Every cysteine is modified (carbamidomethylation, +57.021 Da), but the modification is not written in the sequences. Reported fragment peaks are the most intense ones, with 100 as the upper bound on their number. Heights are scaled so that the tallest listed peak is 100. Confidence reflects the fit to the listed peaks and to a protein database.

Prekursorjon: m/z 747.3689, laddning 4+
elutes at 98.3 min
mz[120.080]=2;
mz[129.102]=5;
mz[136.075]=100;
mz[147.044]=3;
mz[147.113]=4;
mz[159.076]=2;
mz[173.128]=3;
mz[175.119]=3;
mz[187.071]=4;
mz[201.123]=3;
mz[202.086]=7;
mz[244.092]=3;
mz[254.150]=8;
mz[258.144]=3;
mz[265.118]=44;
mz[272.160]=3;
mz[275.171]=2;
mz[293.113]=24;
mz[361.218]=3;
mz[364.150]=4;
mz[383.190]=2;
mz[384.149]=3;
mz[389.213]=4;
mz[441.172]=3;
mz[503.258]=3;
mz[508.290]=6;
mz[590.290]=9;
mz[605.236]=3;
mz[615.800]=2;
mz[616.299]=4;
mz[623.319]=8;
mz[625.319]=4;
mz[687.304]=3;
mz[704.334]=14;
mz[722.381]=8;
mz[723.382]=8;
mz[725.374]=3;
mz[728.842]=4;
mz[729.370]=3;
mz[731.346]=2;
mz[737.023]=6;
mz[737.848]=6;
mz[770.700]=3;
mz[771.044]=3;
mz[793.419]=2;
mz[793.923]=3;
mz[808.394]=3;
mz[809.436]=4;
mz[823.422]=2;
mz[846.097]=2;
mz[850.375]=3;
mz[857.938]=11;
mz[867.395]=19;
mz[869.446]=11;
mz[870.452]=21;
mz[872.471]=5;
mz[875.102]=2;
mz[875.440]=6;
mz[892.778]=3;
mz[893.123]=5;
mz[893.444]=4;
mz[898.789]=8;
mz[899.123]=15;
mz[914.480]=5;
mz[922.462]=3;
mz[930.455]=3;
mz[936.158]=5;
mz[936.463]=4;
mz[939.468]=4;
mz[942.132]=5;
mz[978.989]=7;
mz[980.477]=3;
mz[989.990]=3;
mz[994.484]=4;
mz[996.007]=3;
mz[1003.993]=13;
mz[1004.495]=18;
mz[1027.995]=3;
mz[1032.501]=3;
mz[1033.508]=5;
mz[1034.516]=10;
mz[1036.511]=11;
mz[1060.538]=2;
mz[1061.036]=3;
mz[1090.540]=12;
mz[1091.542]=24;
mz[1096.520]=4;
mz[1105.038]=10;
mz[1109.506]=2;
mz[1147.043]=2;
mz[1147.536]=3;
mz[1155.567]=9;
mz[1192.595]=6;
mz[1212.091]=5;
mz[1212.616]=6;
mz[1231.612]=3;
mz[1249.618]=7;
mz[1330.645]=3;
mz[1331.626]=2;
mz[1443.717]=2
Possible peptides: {"YEASILTHDSSIRYLQEIYNSNNQK": "confident, 99%"}
Mods: none; Precursor error: -0.1 ppm; Bonds covered: 18 of 24; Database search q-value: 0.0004; Source protein: Fibrinogen gamma chain (FGG, P02679); Protein positions: 122-146; Precursor neutral mass: 2985.446 Da
Peak assignments:
129.102 y1-H2O
136.075 Y immonium
147.113 y1
159.076 int AS
173.128 int SI-CO
201.123 int SI
254.150 int ASI-H2O
258.144 y2-NH3
265.118 a2
272.160 int ASI
275.171 y2
293.113 b2
364.150 b3
389.213 y3
441.172 int THDS
503.258 y4
590.290 y5
687.304 y6-NH3
704.334 y6
737.023 y18+++
770.700 y19+++
808.394 y20+++
846.097 y21+++
850.375 y7-NH3
867.395 y7
875.102 y22+++
875.440 b15++
898.789 y23+++
899.123 y23+++ iso1
930.455 b16-H2O++
939.468 b16++
978.989 y16++
980.477 y8
1003.993 b17++
1004.495 b17++ iso1
1027.995 y17-NH3++
1036.511 y17++
1060.538 b18++
1061.036 b18++ iso1
1096.520 y18-NH3++
1105.038 y18++
1109.506 y9
1147.043 y19-NH3++
1147.536 y19-NH3++ iso1
1155.567 y19++
1212.091 y20++
Likely co-fragmented peptide: GGEGTGYFVDFSVR (2+), giving y1 175.119, b3 244.092, y3 361.218, y4 508.290, y6 722.381, y7 869.446

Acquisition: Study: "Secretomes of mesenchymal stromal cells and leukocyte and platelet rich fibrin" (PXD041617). Species: Homo sapiens. Protease used: trypsin. Instrument: LTQ Orbitrap Elite, HCD.